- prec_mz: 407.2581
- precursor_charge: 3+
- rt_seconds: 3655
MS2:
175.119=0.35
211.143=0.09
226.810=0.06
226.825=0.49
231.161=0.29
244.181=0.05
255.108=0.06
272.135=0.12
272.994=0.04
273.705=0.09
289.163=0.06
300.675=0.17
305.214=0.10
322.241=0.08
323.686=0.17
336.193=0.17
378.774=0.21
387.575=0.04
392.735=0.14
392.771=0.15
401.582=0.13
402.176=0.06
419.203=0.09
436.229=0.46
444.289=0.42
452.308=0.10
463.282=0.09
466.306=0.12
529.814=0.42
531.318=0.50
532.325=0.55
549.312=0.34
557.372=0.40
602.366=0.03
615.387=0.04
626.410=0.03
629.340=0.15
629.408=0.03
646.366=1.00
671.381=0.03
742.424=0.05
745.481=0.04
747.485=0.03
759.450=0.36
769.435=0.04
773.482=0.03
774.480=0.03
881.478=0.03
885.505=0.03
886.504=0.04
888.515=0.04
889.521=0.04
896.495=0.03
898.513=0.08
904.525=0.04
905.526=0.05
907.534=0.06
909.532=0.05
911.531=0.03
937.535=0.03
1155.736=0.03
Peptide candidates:
1. (tmtpro)-RLPLFNR - 99%
Modifications: a TMTpro tag on the N-terminus; Elemental formula: C50[13C]7H95N15[15N]2O12; Monoisotopic mass: 1218.7522 Da; Share of listed intensity explained: 49%; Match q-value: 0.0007; Source protein: Putative UDP-N-acetylglucosamine-2-epimerase NeuC (neuC, Q6MMF3); Location: 184-190; Organism: Bdellovibrio bacteriovorus; Measured neutral mass: 1218.752 Da
Peak annotations:
646.366 → y5
436.229 → y3
557.372 → b2-17
759.450 → y6
175.119 → y1
549.312 → y4
231.161 → b1^2+
323.686 → y5^2+
392.771 → b4^2+
629.340 → y5-17
401.582 → parent-17^3+
466.306 → b5^2+
272.135 → y2-17
305.214 → whole tag
419.203 → y3-17
211.143 → internal LP
289.163 → y2
742.424 → y6-17

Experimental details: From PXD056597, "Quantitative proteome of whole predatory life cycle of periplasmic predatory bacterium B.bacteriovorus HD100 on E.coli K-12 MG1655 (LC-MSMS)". This sample is of Bdellovibrio bacteriovorus HD100 origin. Sample conditions: strain: HD100 and K-12 MG1655; material: cell pellet; genotype: wild type; medium: Ca/HEPES buffer. Protease for the digest: trypsin. Instrument: Orbitrap Fusion Lumos.